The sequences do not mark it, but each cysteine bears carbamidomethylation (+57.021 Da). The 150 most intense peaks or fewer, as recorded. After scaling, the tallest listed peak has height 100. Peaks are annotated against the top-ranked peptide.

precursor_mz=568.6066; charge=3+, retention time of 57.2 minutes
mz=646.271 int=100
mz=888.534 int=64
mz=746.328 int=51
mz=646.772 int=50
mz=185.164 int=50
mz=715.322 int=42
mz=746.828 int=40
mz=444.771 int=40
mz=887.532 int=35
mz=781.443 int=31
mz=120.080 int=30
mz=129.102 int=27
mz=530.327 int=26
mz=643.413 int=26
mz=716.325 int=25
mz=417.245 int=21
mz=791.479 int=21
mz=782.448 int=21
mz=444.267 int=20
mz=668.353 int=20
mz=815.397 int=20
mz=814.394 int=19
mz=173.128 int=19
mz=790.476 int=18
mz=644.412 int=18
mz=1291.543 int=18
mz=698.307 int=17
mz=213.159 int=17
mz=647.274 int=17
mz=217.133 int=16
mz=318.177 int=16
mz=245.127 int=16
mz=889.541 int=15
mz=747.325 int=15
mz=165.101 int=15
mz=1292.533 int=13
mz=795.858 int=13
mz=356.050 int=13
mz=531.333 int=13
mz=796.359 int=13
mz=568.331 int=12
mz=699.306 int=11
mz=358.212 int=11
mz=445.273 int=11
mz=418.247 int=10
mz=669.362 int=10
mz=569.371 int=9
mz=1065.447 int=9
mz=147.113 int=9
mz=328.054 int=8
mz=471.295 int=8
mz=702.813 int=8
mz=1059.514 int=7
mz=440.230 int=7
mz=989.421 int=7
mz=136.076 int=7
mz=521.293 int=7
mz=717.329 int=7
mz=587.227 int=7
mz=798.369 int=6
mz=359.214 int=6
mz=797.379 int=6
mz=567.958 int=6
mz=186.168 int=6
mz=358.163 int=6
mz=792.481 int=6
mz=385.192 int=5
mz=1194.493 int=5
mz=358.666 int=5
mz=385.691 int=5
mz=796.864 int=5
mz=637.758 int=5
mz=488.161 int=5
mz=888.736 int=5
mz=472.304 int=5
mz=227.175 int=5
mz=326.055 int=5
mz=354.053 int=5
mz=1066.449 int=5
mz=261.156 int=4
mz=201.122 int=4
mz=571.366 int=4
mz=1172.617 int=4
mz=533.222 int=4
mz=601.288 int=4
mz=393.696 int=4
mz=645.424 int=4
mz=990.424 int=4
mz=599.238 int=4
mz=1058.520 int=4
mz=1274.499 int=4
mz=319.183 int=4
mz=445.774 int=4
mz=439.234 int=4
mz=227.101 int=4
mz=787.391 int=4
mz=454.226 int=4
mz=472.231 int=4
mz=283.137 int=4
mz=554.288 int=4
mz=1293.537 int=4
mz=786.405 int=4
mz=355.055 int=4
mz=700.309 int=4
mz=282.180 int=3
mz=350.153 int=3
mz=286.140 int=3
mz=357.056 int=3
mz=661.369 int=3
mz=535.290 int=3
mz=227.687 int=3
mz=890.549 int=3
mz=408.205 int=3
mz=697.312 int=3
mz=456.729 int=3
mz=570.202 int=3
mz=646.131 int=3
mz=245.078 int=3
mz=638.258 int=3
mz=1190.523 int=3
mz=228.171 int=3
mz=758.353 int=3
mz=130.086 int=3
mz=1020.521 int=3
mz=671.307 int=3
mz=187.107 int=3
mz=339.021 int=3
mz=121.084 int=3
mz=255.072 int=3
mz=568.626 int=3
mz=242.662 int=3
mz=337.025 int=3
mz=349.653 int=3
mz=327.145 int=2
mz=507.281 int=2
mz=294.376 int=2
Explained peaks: no ion series assigned
Candidates: unidentified
Precursor neutral mass: 1702.798 Da

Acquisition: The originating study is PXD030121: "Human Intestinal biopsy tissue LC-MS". The biological material was derived from Homo sapiens. Sample details: material: colon biopsy tissue; clinical group: severe ulcerative colitis; treatment: none (no infliximab history). Protease: trypsin. Acquisition: HCD on Orbitrap Exploris 480.